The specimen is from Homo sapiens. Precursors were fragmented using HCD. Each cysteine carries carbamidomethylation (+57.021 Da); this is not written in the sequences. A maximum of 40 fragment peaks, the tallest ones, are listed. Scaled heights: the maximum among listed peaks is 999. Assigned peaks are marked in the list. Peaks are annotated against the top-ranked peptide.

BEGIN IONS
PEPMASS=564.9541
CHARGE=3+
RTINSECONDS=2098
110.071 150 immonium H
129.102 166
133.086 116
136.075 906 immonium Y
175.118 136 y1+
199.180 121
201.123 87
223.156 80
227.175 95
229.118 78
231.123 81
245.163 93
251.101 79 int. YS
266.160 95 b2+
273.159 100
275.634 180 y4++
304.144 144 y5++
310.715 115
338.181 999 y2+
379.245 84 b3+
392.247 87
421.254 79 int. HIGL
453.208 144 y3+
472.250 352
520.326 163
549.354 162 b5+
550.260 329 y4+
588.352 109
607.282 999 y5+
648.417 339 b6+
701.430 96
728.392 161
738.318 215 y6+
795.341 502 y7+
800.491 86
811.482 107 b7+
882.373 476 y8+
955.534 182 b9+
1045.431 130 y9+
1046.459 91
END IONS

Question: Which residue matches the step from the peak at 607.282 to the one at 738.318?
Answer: The gap comes to 131.036. The residue that fits is methionine (M), residue mass 131.040.

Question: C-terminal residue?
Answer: R (arginine).

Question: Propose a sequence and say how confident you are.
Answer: KHIGLVYSGMGPDYR
Confidence in the match: 99%